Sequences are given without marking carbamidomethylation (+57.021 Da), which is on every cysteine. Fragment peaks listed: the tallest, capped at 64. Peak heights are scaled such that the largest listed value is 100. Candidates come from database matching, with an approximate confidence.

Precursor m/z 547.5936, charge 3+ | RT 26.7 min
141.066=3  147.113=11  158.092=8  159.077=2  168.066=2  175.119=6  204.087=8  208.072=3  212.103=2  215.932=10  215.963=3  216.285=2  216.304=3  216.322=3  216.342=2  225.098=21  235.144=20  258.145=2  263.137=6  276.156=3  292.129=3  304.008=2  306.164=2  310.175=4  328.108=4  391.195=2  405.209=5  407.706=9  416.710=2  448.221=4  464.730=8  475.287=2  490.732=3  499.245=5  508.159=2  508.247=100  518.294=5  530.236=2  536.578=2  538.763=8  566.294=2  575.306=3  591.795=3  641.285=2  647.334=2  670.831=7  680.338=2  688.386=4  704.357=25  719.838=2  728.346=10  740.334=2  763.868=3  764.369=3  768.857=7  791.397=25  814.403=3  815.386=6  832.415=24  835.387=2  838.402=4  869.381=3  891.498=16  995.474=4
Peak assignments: 147.113 -> y1 +K, 310.175 -> y2 +Y, 591.795 -> y9++, 670.831 -> y11++ +GT, 728.346 -> y12++ +D, 763.868 -> y13++ +A, 719.838 -> y12-NH3++, 158.092 -> a2, 764.369 -> y13++ M+1
Best candidate: NADGTIRYDSTHYK
Confidence: probable
Modified residues: none
Observed mass: 1639.759 Da
Stretches of unproven order: G4-T5, I6-H12
Likely co-fragmented peptide: VYQGEITER/2 at m/z 547.78, with 175.119 -> y1, 263.137 -> b2, 391.195 -> b3, 405.209 -> y3, 448.221 -> b4, 518.294 -> y4, 647.334 -> y5, 704.357 -> y6, 791.397 -> b7, 832.415 -> y7, 995.474 -> y8

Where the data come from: The sample comes from Bos taurus. Recorded for this sample: material: testes parenchyma. Proteins were proteolysed with trypsin. The spectra come from Q Exactive, and fragmentation was by HCD.